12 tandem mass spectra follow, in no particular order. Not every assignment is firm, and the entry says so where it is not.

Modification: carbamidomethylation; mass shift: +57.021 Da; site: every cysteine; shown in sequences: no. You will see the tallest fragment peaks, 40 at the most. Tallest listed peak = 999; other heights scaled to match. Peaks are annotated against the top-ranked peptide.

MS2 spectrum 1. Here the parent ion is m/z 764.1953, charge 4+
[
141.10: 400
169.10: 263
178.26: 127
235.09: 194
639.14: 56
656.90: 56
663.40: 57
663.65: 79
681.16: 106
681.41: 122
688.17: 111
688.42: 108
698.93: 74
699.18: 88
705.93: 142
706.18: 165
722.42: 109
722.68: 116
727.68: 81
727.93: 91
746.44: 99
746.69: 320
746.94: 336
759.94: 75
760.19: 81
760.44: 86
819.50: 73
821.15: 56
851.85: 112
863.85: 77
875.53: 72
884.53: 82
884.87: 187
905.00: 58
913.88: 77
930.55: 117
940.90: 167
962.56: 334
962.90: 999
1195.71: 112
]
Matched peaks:
y2+ +SE: 235.09
y19++: 905.00
y29+++: 962.56
y30++++ +P: 746.44
b2+ +AP: 169.10
a2+: 141.10
prec-NH3++++: 759.94
y30++++ iso1: 746.69
y30++++ iso2: 746.94
prec-NH3++++ iso1: 760.19
prec-NH3++++ iso2: 760.44
y29+++ iso1: 962.90
Top candidate: APPAEKAPVKKKAAKKAGGTPRKASGPPVSE
ID confidence: low, 60%

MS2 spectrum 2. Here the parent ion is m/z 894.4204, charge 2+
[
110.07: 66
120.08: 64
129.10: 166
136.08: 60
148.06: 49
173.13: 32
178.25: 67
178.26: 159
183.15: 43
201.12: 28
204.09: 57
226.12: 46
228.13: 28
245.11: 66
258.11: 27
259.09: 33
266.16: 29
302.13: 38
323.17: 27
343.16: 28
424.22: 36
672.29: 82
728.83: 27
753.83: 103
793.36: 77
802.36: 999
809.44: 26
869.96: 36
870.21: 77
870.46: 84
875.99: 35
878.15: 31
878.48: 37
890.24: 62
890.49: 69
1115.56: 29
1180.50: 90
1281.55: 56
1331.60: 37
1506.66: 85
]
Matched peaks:
y1+ +E: 148.06
y11+: 1180.50
y12+ +T: 1281.55
y14+ +PQ: 1506.66
Top candidate: ALPPQTPDESLGPSDLE + a sodium ion in place of a proton (+21.982 Da) (site open)
ID confidence: low, 40%

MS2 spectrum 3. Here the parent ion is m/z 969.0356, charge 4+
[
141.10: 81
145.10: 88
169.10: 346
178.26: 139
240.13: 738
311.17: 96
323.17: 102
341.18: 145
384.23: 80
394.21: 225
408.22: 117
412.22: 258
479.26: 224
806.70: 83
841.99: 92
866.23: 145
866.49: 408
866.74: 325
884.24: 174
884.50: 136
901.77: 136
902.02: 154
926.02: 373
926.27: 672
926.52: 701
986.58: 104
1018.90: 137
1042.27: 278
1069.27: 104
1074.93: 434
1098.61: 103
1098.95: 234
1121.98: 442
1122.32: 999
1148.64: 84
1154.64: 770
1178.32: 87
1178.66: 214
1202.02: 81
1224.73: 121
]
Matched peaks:
y24++: 1224.73
y29+++: 1018.90
y31+++ +PA: 1074.93
y32+++ +A: 1098.61
y34+++ +PA: 1154.64
y35+++ +A: 1178.32
b4+: 341.18
b5+ +A: 412.22
y19-NH3++: 926.02
b4-H2O+: 323.17
b5-H2O+: 394.21
a2+: 145.10
a5+: 384.23
int APA: 240.13
int APAA: 311.17
int PAAPA: 408.22
int PAAPAA: 479.26
y19-NH3++ iso1: 926.52
y32+++ iso1: 1098.95
y35+++ iso1: 1178.66
Top candidate: TAPAAPAAPAPAEKT(+79.97)PVKKKARKSAGAAKRKASGPPVSE
ID confidence: low, 40%

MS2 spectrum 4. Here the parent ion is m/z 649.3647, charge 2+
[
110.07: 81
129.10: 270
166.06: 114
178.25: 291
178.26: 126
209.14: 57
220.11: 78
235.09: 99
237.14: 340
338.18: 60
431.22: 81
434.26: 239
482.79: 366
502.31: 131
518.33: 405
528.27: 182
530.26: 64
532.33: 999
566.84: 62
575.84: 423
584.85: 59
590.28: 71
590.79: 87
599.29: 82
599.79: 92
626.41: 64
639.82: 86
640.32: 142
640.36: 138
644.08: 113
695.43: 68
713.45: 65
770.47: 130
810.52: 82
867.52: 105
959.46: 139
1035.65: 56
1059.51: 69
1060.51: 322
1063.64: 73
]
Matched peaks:
y2+ +SE: 235.09
y4+ +PV: 431.22
y5+ +P: 528.27
b6+: 626.41
b7+ +S: 713.45
b8+ +G: 770.47
b9+ +P: 867.52
b9++: 434.26
b10++ +P: 482.79
b11+ +V: 1063.64
b11++: 532.33
b12++ +S: 575.84
b7-H2O+: 695.43
b12-H2O++: 566.84
a11+: 1035.65
prec-H2O++: 640.36
Top candidate: AAKRKASGPPVSE
ID confidence: very high, 99%
Mods: none
Species: Homo sapiens

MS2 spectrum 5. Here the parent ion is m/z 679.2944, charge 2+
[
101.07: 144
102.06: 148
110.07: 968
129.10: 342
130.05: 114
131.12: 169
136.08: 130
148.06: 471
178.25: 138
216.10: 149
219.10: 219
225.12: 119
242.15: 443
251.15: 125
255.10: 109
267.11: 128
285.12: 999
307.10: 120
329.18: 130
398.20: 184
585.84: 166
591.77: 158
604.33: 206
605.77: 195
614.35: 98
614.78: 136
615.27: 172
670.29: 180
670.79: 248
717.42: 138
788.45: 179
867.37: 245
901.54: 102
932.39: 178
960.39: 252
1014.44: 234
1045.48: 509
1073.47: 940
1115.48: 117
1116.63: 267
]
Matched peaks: nothing assigned
Top candidate: none found

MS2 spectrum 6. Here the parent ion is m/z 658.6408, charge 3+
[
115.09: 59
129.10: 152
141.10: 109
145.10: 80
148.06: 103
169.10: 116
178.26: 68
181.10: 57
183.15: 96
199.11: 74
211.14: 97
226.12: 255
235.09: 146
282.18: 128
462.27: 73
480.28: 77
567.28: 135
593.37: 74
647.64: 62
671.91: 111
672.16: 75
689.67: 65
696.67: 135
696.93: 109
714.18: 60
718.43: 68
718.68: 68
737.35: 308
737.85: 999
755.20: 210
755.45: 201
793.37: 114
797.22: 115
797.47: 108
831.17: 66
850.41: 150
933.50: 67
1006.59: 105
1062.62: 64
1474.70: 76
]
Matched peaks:
y1+ +E: 148.06
y13++: 737.35
y13++ iso1: 737.85
Top candidate: ASDPQPEEADGGLKSWRE as its M+2 isotope
ID confidence: low, 45%

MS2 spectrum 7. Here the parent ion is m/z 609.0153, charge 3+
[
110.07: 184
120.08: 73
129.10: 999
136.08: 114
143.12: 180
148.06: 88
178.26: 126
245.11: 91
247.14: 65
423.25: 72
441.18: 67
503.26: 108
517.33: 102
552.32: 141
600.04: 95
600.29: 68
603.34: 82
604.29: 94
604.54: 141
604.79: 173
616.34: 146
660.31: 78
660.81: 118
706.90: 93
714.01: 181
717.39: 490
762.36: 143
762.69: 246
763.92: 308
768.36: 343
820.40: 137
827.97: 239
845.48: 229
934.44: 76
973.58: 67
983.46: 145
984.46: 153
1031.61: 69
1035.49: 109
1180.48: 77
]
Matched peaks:
y5+: 503.26
y6+ +I: 616.34
y7+ +T: 717.39
y8+ +K: 845.48
y8++: 423.25
y9+ +K: 973.58
y12++ +YYL: 706.90
y13++ +N: 763.92
y14++ +K: 827.97
y14+++: 552.32
a2+: 143.12
prec-NH3+++: 603.34
int NYY: 441.18
imm Y: 136.08
Top candidate: GLKNYYLKKTISRSPG
ID confidence: very high, 99%
Mods: none

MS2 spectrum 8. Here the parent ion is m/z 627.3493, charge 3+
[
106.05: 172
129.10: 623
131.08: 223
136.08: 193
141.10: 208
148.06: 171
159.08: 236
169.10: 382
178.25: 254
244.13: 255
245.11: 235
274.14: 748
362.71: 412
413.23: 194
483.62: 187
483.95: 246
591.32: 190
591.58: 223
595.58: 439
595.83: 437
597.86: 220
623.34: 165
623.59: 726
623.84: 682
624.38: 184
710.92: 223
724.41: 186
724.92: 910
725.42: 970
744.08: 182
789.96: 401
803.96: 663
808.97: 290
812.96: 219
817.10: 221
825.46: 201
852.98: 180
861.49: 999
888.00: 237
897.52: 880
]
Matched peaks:
y1+ +S: 106.05
y3+ +PA: 274.14
y9+: 897.52
y16++: 812.96
y17++ +P: 861.49
b2+ +AS: 159.08
b16++: 803.96
b18++ +PA: 888.00
y6-H2O+: 624.38
a2+: 131.08
Top candidate: ASPAARSLQTPSARLVPAS
ID confidence: high, 90%
Mods: none
Species: Homo sapiens

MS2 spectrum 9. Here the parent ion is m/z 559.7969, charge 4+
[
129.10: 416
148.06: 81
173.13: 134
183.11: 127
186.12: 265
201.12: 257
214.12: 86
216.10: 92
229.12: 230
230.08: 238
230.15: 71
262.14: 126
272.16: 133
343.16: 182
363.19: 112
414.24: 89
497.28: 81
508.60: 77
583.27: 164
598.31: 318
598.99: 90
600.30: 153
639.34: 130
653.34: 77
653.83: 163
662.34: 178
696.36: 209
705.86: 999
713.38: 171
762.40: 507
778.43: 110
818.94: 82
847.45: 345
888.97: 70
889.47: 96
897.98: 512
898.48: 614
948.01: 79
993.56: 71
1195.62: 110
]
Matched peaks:
y2+ +KD: 262.14
y3+ +T: 363.19
y7+: 778.43
y9+ +SK: 993.56
y9++: 497.28
y11+ +SD: 1195.62
y11++: 598.31
y12++ +Q: 662.34
y13++ +S: 705.86
y14++ +L: 762.40
y14+++: 508.60
y15++ +L: 818.94
y16++ +G: 847.45
y17++ +T: 897.98
y17+++: 598.99
b2+ +LD: 229.12
b3+ +N: 343.16
b6+ +VTG: 600.30
b7+ +L: 713.38
y12-H2O++: 653.34
y12-NH3++: 653.83
y17-H2O++: 888.97
y17-NH3++: 889.47
b6-NH3+: 583.27
b7-NH3+: 696.36
a2+: 201.12
int NV-CO: 186.12
int NV: 214.12
int SQ: 216.10
int DN: 230.08
int TK: 230.15
int TGL: 272.16
y17++ iso1: 898.48
Top candidate: LDNVTGLLSQSDSKSSKLTKD
ID confidence: very high, 99%
Mods: none
Species: Homo sapiens

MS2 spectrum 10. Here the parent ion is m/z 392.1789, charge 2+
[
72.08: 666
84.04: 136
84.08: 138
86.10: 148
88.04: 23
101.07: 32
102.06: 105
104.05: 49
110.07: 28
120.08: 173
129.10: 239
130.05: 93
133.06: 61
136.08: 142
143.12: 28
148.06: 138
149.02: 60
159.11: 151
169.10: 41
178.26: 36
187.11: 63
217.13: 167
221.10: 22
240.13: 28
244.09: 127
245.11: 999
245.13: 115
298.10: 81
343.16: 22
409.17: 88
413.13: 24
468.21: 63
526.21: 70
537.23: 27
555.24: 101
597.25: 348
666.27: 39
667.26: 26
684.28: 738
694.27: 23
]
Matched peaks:
y1+ +E: 148.06
y3+ +D(+21.98)Q: 413.13
y4+ +L: 526.21
y5+ +A: 597.25
y6+ +S: 684.28
b2+ +VS: 187.11
y1-H2O+: 130.05
y6-H2O+: 666.27
b2-H2O+: 169.10
b3-H2O+: 240.13
a2+: 159.11
int SALD(+21.98): 409.17
imm V: 72.08
imm E-H2O: 84.04
imm L/I: 86.10
imm Q: 101.07
imm E: 102.06
Top candidate: VSALDQE + a sodium ion in place of a proton (+21.982 Da) (site open)
ID confidence: high, 90%
Species: Homo sapiens

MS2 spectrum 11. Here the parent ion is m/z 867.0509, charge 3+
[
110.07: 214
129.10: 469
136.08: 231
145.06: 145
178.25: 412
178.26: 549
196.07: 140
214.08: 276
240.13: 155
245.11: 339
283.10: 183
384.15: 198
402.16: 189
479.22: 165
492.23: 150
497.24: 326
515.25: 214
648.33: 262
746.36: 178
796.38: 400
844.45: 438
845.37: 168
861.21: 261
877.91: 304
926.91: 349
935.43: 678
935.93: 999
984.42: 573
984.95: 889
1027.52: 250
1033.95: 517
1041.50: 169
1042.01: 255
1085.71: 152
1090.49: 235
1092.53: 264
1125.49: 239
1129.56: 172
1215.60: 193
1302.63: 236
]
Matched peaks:
y4+: 492.23
y5+ +R: 648.33
y7+ +PV: 844.45
y10+ +GGS(+79.97): 1125.49
y16++: 845.37
y17++ +Y: 926.91
y18++ +D: 984.42
y19++ +V: 1033.95
y20++ +L: 1090.49
b2+ +GS: 145.06
y10-H3PO4+: 1027.52
y12-H3PO4+: 1215.60
y13-H3PO4+: 1302.63
y16-H3PO4++: 796.38
y17-H3PO4++: 877.91
y18-H3PO4++: 935.43
y20-H3PO4++: 1041.50
b3-H2O+: 214.08
b5-H2O+: 402.16
b6-H2O+: 515.25
imm Y: 136.08
y18-H3PO4++ iso1: 935.93
y20-H3PO4++ iso1: 1042.01
Top candidate: GSSSTLVDYTSTSSTGGS(+79.97)PVRKSEE
ID confidence: high, 95%
Mods: phosphorylation on S18
Species: Homo sapiens

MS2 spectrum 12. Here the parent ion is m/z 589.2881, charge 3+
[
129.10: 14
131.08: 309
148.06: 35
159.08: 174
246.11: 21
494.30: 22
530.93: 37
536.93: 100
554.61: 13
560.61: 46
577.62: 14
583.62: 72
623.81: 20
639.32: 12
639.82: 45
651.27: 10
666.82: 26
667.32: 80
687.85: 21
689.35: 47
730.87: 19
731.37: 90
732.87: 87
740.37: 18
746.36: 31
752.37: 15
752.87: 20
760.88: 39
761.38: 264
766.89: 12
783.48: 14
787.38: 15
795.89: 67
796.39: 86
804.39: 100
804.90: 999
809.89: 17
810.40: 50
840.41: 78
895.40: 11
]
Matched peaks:
y1+ +E: 148.06
y11++: 639.32
y14++ +GSV: 760.88
y15++ +S: 804.39
b2+ +SA: 159.08
b3+ +S: 246.11
a2+: 131.08
Top candidate: SASGSVGRVAMSREDKE
ID confidence: high, 90%
Mods: none
Species: Homo sapiens

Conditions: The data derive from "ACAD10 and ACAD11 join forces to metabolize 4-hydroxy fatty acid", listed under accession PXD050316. Sampled organism(s): Homo sapiens. The study examines how ACAD10 and ACAD11 metabolize 4-hydroxy fatty acids and how ACAD10 is internally cleaved during maturation. This dataset contains proteomic analysis of HA-tagged ACAD10 pulled down from HepG2 cells, used to map the internal cleavage site of ACAD10 by searching with trypsin or GluC (semi-specific) digestion settings. Experimental condition: material: cell lysate affinity pull-down; extract: anti-HA pull-down. The protein sample was treated with Glu-C for digestion. Tandem mass spectra were obtained on Orbitrap Fusion Lumos by means of HCD fragmentation.